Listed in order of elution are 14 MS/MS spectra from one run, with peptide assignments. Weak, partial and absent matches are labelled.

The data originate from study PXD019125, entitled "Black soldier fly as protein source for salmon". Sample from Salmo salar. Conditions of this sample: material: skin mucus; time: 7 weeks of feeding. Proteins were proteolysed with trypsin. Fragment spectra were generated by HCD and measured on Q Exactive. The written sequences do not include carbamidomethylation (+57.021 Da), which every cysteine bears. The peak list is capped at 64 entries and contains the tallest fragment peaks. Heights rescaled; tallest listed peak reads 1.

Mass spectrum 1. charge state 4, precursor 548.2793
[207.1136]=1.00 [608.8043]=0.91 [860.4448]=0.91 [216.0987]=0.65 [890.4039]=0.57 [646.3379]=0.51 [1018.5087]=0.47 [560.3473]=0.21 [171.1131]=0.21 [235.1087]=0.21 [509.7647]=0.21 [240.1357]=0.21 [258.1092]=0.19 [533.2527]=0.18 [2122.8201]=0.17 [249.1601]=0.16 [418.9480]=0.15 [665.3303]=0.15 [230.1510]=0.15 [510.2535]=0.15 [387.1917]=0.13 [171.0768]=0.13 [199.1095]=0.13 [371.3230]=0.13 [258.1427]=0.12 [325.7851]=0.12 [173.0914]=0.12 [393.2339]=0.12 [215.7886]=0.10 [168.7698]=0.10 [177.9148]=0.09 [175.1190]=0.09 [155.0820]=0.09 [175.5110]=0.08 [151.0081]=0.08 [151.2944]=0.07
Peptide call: TNTAEKNTLPTKEDIEQEK with an M+1 precursor
Est. probability: 90%
Lower-ranked matches: none in contention
PTMs: none | Chemical formula: C91H153N25O37 | Calculated monoisotopic mass: 2188.0859 Da | Share of listed intensity explained: 47% | Taxon: Salmo salar | Observed mass: 2189.088 Da (M+1 peak)
Fragment ions:
ion	m/z
y10++	608.8043
b2	216.0987
y7	890.4039
y5	646.3379
y8	1018.5087
y8++	509.7647
internal EQ	258.1092
y4	533.2527
internal TK	230.1510
y3-NH3	387.1917
y2-H2O	258.1427
internal TA	173.0914
internal TA-H2O	155.0820

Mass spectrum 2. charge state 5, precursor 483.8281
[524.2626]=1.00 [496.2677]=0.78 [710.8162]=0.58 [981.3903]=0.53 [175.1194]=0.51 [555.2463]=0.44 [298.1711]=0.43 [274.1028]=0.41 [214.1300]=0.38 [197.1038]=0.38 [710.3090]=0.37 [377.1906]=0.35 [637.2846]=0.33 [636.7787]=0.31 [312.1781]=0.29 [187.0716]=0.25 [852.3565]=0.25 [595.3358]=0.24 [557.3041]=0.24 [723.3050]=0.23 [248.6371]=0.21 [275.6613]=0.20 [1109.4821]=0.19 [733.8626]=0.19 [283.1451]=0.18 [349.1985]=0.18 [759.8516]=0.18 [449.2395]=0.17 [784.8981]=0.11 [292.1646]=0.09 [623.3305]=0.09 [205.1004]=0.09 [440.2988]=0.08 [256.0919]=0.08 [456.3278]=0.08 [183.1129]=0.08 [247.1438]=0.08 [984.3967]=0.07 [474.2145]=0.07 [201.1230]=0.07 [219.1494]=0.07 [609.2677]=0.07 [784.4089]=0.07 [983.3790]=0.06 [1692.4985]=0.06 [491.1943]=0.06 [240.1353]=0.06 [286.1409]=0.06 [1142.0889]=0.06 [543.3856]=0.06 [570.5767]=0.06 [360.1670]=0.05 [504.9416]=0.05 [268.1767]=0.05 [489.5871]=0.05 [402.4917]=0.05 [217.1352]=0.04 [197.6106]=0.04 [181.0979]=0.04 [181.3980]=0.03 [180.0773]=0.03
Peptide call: GRYFVSGEVFYKEENCHHR with an M+1 precursor
Est. probability: 99%
Lower-ranked matches: none in contention
PTMs: only the fixed ones | Chemical formula: C107H152N32O31S | Calculated monoisotopic mass: 2413.1022 Da | Share of listed intensity explained: 76% | Observed mass: 2414.104 Da (M+1 peak)
Fragment ions:
ion	m/z
b4	524.2626
a4	496.2677
y10++ 13C	710.8162
y7	981.3903
y1	175.1194
y8++	555.2463
internal SGE	274.1028
b2	214.1300
b2-NH3	197.1038
y10++	710.3090
b3	377.1906
y9++ 13C	637.2846
y9++	636.7787
y2	312.1781
internal GE	187.0716
y6	852.3565
a5	595.3358
y5	723.3050
y8	1109.4821
a3	349.1985
y11++	759.8516
y3	449.2395
internal YK	292.1646
b5	623.3305
internal SGE-H2O	256.0919
internal FV	247.1438
internal FV-CO	219.1494
y4	609.2677
y7++	491.1943
internal GEV	286.1409
b3-NH3	360.1670

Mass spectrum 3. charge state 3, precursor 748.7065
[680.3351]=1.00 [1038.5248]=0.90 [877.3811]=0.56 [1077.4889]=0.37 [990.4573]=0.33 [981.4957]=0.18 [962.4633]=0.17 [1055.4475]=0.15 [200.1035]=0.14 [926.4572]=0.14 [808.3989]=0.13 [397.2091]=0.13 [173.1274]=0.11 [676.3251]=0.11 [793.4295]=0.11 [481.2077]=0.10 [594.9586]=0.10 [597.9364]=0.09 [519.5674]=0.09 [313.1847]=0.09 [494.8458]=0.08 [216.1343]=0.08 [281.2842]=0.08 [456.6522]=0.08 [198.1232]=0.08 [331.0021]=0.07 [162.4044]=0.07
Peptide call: RFGGSQDELSKGSTLPSTYGR with an M+1 precursor
Est. probability: 90%
Lower-ranked matches: none in contention
PTMs: none | Chemical formula: C95H151N29O34 | Calculated monoisotopic mass: 2242.0978 Da | Share of listed intensity explained: 70% | Taxon: Salmo salar | Observed mass: 2243.098 Da (M+1 peak)
Fragment ions:
ion	m/z
y6	680.3351
y10	1038.5248
b8	877.3811
b10	1077.4889
b9	990.4573
y9	981.4957
a9	962.4633
y7++	397.2091
y7	793.4295
internal SK	216.1343
internal SK-H2O	198.1232

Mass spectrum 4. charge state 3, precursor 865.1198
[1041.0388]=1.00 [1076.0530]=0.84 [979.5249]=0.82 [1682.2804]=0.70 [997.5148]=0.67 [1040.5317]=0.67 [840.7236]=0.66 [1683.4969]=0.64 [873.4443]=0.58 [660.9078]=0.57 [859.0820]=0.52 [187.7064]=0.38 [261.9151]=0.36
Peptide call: IAQQASASGRVTVDEVDLEGKYVR with an M+2 precursor
Est. probability: 60%
Lower-ranked matches: anything else - 40%
Observed mass: 2592.338 Da (M+2 peak)
Fragment ions:
ion	m/z
y19++ 13C	1041.0388
y20++	1076.0530
y8	979.5249
y19++	1040.5317

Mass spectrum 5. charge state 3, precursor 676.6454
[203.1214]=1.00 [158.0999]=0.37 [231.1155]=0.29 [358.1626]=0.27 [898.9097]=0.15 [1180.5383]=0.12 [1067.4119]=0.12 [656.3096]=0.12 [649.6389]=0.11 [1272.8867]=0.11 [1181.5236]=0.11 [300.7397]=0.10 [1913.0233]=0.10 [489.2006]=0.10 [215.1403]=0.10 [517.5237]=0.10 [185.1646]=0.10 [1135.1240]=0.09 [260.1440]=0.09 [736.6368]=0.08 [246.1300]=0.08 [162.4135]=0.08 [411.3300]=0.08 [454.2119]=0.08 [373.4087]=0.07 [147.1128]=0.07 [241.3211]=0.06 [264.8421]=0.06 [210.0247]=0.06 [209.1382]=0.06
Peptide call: MVLEDMKINCHTTCFK with an M+1 precursor
Est. probability: 90%
Lower-ranked matches: none in contention
PTMs: only the fixed ones | Chemical formula: C85H139N23O26S4 | Calculated monoisotopic mass: 2025.9144 Da | Share of listed intensity explained: 50% | Taxon: Salmo salar | Observed mass: 2026.914 Da (M+1 peak)
Fragment ions:
ion	m/z
a2	203.1214
b2	231.1155
internal LED	358.1626
y14++	898.9097
y5	656.3096
internal LEDM	489.2006
internal MK	260.1440
y3	454.2119
y1	147.1128

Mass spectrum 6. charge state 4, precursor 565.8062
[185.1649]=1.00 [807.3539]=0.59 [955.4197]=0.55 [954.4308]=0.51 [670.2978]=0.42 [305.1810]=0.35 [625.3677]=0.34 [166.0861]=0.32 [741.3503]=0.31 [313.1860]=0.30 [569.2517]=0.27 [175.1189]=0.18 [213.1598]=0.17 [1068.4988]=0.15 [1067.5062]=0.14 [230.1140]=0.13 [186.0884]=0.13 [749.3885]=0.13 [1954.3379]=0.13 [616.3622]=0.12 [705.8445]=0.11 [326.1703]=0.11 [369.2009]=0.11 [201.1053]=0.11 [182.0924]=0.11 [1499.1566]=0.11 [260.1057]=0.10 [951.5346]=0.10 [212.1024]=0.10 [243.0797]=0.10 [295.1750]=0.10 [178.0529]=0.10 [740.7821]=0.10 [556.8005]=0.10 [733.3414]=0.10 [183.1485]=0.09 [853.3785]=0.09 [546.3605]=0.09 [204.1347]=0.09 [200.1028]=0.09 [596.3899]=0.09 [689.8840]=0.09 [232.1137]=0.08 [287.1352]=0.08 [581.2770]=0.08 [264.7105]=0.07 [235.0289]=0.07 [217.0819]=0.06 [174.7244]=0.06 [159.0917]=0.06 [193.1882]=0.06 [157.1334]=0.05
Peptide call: QAIPLDENEGIYVRDIKTGK with an M+1 precursor
Est. probability: 90%
Lower-ranked matches: none in contention
PTMs: none | Chemical formula: C99H163N27O33 | Calculated monoisotopic mass: 2258.1907 Da | Share of listed intensity explained: 23% | Observed mass: 2259.196 Da (M+1 peak)
Fragment ions:
ion	m/z
y3	305.1810
y11++	625.3677
b3	313.1860
b10	1067.5062
b7-H2O	749.3885
y11-H2O++	616.3622
internal PLD	326.1703
b2-H2O	182.0924
b3-H2O	295.1750
y5	546.3605
y2	204.1347
b2	200.1028
y12++	689.8840

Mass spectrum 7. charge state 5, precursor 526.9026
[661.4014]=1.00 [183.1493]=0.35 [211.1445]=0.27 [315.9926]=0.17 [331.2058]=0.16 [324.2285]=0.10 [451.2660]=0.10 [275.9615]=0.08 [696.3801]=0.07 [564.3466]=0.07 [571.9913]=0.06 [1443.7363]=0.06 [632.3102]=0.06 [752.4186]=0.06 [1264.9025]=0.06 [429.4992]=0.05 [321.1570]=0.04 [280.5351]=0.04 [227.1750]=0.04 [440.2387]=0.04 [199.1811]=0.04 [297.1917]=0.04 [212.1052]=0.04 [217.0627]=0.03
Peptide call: GGPLLIGVKSDHKLSTDHIPILYR with an M+1 precursor
Est. probability: 60%
Lower-ranked matches: anything else - 40%
Observed mass: 2629.477 Da (M+1 peak)
Fragment ions:
ion	m/z
y5	661.4014
internal PL-CO	183.1493
internal PL	211.1445
y5++	331.2058
internal PLL	324.2285
y3	451.2660
y4	564.3466
y2-NH3	321.1570
internal LL	227.1750
internal LL-CO	199.1811
b3	212.1052

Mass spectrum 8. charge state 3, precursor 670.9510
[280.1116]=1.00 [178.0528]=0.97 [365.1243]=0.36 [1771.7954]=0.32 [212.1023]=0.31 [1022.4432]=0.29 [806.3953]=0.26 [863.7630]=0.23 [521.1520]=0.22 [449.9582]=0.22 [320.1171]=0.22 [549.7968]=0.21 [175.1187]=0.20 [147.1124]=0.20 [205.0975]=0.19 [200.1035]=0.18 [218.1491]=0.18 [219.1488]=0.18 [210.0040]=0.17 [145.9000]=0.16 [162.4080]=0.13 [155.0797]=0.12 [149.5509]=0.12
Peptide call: CFGFVDFDSENDCKAAK with an M+1 precursor
Est. probability: 85%
Lower-ranked matches: anything else - 15%
PTMs: only the fixed ones | Chemical formula: C86H124N22O30S2 | Calculated monoisotopic mass: 2008.8295 Da | Share of listed intensity explained: 35% | Taxon: Salmo salar | Observed mass: 2009.831 Da (M+1 peak)
Fragment ions:
ion	m/z
a2	280.1116
b3	365.1243
y9	1022.4432
y7	806.3953
y1	147.1124
y2	218.1491

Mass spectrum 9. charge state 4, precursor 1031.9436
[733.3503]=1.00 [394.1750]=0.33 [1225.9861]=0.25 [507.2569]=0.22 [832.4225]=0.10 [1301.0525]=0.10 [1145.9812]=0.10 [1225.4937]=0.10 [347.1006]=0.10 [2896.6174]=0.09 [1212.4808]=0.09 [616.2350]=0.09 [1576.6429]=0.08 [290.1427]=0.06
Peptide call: ASNCPLACPYHSHYELCGTACPATCADLNVPEICSK with an M+1 precursor
Est. probability: 50%
Lower-ranked matches: ASN[Deamidated]CPLACPYHSHYELCGTACPATCADLNVPEICSK - 5%; anything else - 45%
A deamidated peptide is hard to tell from a heavier isotope of the unmodified one.
Observed mass: 4123.745 Da (M+1 peak)
Fragment ions, taking the likeliest candidate:
ion	m/z
y6	733.3503
y3	394.1750
b21++ 13C	1225.9861
y4	507.2569
y7	832.4225
b21++	1225.4937
internal CAD	347.1006
internal PATCAD	616.2350

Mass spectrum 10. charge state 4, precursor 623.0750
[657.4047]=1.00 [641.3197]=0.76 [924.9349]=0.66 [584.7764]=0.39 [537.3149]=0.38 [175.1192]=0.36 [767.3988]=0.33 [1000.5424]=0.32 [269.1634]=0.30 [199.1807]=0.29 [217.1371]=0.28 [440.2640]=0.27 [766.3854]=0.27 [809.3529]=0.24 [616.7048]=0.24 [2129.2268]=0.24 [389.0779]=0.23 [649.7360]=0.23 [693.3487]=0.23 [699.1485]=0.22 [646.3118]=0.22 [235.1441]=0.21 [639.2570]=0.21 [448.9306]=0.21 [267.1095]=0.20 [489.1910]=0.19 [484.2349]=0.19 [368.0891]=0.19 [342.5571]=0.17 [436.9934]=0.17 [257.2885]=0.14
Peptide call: ILWVKDSDHILTTGFDQMRGR with an M+1 precursor
Est. probability: 90%
Lower-ranked matches: none in contention
PTMs: none | Chemical formula: C110H174N32O32S | Calculated monoisotopic mass: 2487.2693 Da | Share of listed intensity explained: 29% | Observed mass: 2488.271 Da (M+1 peak)
Fragment ions:
ion	m/z
y11++	641.3197
y16++	924.9349
y10++	584.7764
y1	175.1192
a2	199.1807
y13++	766.3854

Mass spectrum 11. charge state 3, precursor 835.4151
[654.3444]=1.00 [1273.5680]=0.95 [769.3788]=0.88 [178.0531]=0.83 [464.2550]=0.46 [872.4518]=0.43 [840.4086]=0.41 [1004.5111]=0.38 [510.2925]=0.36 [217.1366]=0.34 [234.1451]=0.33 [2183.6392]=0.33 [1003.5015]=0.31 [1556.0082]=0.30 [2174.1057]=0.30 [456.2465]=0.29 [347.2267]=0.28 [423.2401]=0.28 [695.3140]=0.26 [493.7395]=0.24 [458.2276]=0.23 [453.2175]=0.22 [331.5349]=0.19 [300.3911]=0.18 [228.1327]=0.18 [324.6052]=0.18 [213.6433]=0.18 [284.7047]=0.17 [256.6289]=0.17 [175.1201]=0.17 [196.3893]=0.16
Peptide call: KWKTDNVMILGDFNADGSYLSK with an M+2 precursor
Est. probability: 90%
Lower-ranked matches: none in contention
PTMs: none | Chemical formula: C112H172N28O35S | Calculated monoisotopic mass: 2501.2261 Da | Share of listed intensity explained: 51% | Observed mass: 2503.223 Da (M+2 peak)
Fragment ions:
ion	m/z
y6	654.3444
y12	1273.5680
y7	769.3788
b7	872.4518
y8	840.4086
b8 13C	1004.5111
y4	510.2925
y2	234.1451
b8	1003.5015
y3	347.2267
b8-NH3++	493.7395

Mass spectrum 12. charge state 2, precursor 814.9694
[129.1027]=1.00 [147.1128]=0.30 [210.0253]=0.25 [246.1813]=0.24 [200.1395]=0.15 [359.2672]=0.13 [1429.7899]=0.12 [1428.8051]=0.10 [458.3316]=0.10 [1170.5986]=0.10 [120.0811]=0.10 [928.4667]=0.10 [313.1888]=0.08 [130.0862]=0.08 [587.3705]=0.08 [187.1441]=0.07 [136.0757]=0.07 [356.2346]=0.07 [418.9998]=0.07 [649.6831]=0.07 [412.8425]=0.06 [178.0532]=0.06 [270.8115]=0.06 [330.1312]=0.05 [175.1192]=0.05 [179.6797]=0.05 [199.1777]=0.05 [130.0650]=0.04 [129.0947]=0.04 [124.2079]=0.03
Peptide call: AKGVDENTIIEVLVK with an M+1 precursor
Est. probability: 99%
Lower-ranked matches: none in contention
PTMs: none | Chemical formula: C72H126N18O24 | Calculated monoisotopic mass: 1626.9192 Da | Share of listed intensity explained: 65% | Taxon: Salmo salar | Observed mass: 1627.924 Da (M+1 peak)
Fragment ions:
ion	m/z
y1-H2O	129.1027
y1	147.1128
y2	246.1813
b2	200.1395
y3	359.2672
y13	1428.8051
y4	458.3316
b11	1170.5986
b9	928.4667
y1-NH3	130.0862
y5	587.3705
b4	356.2346

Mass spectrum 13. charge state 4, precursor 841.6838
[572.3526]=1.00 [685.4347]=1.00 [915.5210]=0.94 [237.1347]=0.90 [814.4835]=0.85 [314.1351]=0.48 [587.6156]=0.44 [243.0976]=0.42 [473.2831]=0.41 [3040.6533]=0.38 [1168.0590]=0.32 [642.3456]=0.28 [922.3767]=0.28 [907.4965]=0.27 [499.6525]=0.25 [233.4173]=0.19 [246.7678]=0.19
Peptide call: HVTLDKSWKGSDHEASLEPSELTELVNAIR with an M+2 precursor
Est. probability: 60%
Lower-ranked matches: anything else - 40%
Observed mass: 3362.706 Da (M+2 peak)
Fragment ions:
ion	m/z
y5	572.3526
y6	685.4347
y8	915.5210
b2	237.1347
y7	814.4835
internal EPS	314.1351
y4	473.2831

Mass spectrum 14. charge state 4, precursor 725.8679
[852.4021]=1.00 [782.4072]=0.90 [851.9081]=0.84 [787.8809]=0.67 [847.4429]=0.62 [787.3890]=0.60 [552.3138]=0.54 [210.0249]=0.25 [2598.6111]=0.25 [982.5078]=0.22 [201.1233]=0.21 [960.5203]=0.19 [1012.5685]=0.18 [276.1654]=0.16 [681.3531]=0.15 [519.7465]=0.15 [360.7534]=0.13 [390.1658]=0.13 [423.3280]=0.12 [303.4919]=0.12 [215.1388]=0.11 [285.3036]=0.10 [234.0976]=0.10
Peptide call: LSELLRYHSSQSGDELTSLTEYLTR with an M+2 precursor
Est. probability: 90%
Lower-ranked matches: none in contention
PTMs: none | Chemical formula: C125H200N34O45 | Calculated monoisotopic mass: 2897.4407 Da | Share of listed intensity explained: 63% | Observed mass: 2899.442 Da (M+2 peak)
Fragment ions:
ion	m/z
b15++ 13C	852.4021
y6	782.4072
b15++	851.9081
b14++	787.3890
y4	552.3138
y8	982.5078
b2	201.1233
b8	1012.5685
y2	276.1654
y5	681.3531
internal LT	215.1388